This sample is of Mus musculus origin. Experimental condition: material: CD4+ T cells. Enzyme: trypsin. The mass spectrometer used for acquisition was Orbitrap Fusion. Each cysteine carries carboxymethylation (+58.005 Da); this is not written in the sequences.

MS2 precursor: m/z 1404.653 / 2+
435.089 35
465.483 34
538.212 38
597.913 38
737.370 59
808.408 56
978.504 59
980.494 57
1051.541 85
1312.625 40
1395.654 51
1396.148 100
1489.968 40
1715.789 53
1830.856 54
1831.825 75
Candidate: EKLCYVALDFEQEMATAASSSSLEK
ID confidence: strong, 90%
Lower-ranked matches: none
Modified residues: only the fixed ones
Theoretical neutral mass: 2807.2881 Da
Cleavages seen: 6 of 24
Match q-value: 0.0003
Precursor neutral mass: 2807.291 Da
Annotated peaks: {"737.370": "y7", "808.408": "y8", "978.504": "b8", "980.494": "y10", "1051.541": "y11", "1395.654": "p-H2O^2", "1396.148": "p-NH3^2", "1715.789": "y16"}